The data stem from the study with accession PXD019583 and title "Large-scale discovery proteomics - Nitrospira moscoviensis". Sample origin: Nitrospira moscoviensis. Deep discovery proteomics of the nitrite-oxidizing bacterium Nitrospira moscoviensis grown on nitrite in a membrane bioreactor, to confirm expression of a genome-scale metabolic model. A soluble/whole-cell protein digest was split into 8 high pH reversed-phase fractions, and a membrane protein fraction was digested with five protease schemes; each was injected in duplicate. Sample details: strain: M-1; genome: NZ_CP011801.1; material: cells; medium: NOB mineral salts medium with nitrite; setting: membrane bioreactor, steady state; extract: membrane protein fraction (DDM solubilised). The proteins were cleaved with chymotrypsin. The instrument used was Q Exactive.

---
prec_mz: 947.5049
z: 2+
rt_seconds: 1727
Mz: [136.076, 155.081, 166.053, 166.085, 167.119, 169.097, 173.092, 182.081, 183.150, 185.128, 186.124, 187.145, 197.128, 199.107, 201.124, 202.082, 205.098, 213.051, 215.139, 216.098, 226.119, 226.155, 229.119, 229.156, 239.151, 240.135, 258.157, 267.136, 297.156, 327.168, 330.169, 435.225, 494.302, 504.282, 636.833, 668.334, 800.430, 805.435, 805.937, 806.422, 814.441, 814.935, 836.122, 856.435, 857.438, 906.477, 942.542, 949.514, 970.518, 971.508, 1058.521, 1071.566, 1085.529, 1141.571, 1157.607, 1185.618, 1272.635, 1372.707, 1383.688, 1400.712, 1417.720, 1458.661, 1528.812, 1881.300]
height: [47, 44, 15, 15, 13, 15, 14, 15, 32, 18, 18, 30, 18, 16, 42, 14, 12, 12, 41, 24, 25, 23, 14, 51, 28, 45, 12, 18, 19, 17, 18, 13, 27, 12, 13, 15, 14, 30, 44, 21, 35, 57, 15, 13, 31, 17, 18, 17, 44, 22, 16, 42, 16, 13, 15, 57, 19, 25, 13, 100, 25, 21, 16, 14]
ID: ITDLERELTNSQKVTF (99%)
PTMs: none
Error: +5.7 ppm
Share of listed intensity explained: 50%
Bonds covered: 11 of 15
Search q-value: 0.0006
Order not fixed by the main ion series: I1-T2, L4-E7
Explained peaks: b(12) 1400.712, b(10) 1185.618, b(14)-NH3^2 805.937, b(8) 970.518, b(9) 1071.566, int VT 201.124, b(2) 215.139, b(14)^2 814.441, b(7) 857.438, a(2) 187.145, y(7)-H2O 805.435, y(4) 494.302, a(12) 1372.707, int TN 216.098, y(7)-NH3 806.422, b(11) 1272.635, y(2) 267.136, b(3) 330.169, b(2)-H2O 197.128, y(8)-H2O 906.477, b(13) 1528.812, y(1) 166.085, int NS 202.082, int DL 229.119, b(15)-NH3^2 856.435, b(12)-NH3 1383.688, b(11)^2 636.833